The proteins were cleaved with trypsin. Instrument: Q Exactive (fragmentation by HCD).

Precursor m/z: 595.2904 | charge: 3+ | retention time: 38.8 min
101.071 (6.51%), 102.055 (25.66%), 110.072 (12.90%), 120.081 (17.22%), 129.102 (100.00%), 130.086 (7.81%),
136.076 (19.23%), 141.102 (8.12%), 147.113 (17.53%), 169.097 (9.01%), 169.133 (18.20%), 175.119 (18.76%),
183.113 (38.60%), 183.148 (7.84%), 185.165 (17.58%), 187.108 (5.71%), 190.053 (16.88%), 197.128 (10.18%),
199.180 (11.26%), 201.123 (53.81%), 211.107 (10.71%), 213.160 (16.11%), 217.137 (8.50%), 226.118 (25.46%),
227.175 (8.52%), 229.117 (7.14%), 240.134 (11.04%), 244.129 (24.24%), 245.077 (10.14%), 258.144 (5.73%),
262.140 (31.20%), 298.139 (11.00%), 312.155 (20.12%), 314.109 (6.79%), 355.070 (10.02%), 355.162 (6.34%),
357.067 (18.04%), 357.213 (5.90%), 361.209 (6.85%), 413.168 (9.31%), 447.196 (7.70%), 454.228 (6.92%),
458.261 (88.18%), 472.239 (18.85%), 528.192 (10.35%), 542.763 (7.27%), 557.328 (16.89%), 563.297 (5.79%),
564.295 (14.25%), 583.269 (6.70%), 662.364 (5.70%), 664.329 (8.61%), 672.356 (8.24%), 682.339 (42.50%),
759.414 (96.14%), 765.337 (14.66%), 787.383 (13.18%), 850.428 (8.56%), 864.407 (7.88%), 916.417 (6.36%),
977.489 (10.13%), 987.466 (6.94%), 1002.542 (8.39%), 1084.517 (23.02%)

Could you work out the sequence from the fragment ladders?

The precursor at m/z 595.2904, charge 3+, has a neutral mass of 1782.849 Da.

Stepping through the y ions from the C-terminus, beginning from water plus a proton (19.018):
y1 147.113: +128.095 = K
y2 262.140: +115.027 = D
y3 361.209: +99.069 = V
y4 458.261: +97.052 = P
y5 557.328: +99.067 = V
y6 672.356: +115.028 = D
y7 787.383: +115.027 = a gap consistent with D
y8 916.417: +129.034 = E
y9 987.466: +71.049 = A
y10 1084.517: +97.051 = P
From the final y ion to the whole peptide (MH+): 699.34 = residues left unassigned

These steps get as far as [699.34]PAE[115.027]DVPVDK, leaving the gaps open.

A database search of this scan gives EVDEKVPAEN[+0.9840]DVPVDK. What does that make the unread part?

The gap of 699.34 is EVDEKV, calculated 699.344.
The gap of 115.027 is N[+0.9840], calculated 115.027.
The peptide's calculated mass is 1782.852 Da.

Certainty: 98%
Assigned peaks: 147.11: y1 | 262.14: y2 | 361.21: y3 | 458.26: y4 | 557.33: y5 | 672.36: y6 | 787.38: y7 | 916.42: y8 | 987.47: y9 | 1084.52: y10 | 542.76: y10++ | 229.12: b2 | 129.10: y1-H2O | 130.09: y1-NH3 | 244.13: y2-H2O | 211.11: b2-H2O | 583.27: b5-H2O | 682.34: b6-H2O | 850.43: b8-H2O | 102.06: a1 | 201.12: a2 | 298.14: int(PAE) | 312.16: int(DVP) | 357.21: int(EKV) | 413.17: int(PAEN[+0.9840]) | 472.24: int(VDEK) | 528.19: int(PAEN[+0.9840]D)